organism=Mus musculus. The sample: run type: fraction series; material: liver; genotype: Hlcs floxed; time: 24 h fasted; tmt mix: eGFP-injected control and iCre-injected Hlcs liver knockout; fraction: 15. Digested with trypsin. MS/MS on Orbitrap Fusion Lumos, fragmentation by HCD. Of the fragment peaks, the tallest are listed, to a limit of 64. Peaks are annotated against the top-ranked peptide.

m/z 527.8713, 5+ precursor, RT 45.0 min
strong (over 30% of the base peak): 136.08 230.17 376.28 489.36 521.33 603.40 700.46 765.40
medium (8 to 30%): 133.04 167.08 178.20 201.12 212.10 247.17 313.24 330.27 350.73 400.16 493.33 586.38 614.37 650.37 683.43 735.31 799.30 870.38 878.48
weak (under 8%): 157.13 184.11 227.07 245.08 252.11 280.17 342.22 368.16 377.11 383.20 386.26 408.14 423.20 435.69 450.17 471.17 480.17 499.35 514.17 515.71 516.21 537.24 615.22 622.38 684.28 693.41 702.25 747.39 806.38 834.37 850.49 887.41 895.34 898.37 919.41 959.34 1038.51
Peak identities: [(376.28, "y1"), (489.36, "y2"), (603.40, "y3"), (700.46, "y4"), (350.73, "y4++"), (521.33, "b2"), (650.37, "b3"), (765.40, "b4"), (383.20, "b4++"), (878.48, "b5"), (1038.51, "b6"), (586.38, "y3-NH3"), (683.43, "y4-NH3"), (342.22, "y4-NH3++"), (747.39, "b4-H2O"), (330.27, "a1"), (493.33, "a2"), (622.38, "a3"), (850.49, "a5"), (184.11, "int PN-CO"), (212.10, "int PN"), (227.07, "int ED-H2O"), (245.08, "int ED"), (252.11, "int HN"), (377.11, "int NM[+15.9949]D"), (408.14, "int YED"), (423.20, "int PSTH"), (514.17, "int HNM[+15.9949]D"), (537.24, "int PSTHN"), (684.28, "int PSTHNM[+15.9949]"), (133.04, "immonium C(cam)"), (136.08, "immonium Y"), (230.17, "tag ion")]
Sequence: K[+229.1629]YEDIC[+57.0215]PSTHNM[+15.9949]DVPNIK[+229.1629]
How sure: 0.90
Other possibilities: none
Calculated mass: 2634.3188 Da
Error: +0.5 ppm
Explained intensity: 75%
Bonds covered: 9 of 17
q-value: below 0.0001
Measured neutral mass: 2634.320 Da
Order not shown by the fragments: K1-Y2, P7-V14